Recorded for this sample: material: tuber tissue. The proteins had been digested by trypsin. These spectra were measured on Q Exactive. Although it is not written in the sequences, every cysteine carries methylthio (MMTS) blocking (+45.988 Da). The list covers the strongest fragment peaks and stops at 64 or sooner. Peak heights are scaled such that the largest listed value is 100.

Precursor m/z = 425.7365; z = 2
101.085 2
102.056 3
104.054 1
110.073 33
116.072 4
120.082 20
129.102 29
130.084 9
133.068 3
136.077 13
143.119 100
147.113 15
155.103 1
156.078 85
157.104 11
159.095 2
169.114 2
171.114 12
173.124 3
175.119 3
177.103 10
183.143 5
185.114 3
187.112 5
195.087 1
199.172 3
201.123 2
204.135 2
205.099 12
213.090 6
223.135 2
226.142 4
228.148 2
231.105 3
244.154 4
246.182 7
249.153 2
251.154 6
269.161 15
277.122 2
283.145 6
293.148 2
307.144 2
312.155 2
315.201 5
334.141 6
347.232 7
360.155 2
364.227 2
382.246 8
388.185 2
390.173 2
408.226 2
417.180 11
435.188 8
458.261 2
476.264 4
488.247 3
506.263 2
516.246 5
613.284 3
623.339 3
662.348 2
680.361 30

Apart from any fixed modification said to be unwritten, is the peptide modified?
Negative.

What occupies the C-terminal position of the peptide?
K, lysine.

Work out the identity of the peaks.
147.11 [y1 +K] | 246.18 [y2 +V] | 347.23 [y3 +T] | 476.26 [y4 +E] | 623.34 [y5 +F] | 680.36 [y6 +G] | 171.11 [b2 +GI] | 129.10 [y1-H2O] | 130.08 [y1-NH3] | 458.26 [y4-H2O] | 662.35 [y6-H2O] | 143.12 [a2] | 334.14 [internal GFE] | 435.19 [internal GFET] | 102.06 [imm. E] | 120.08 [imm. F]

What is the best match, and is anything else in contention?
GIGFETVK (almost certain)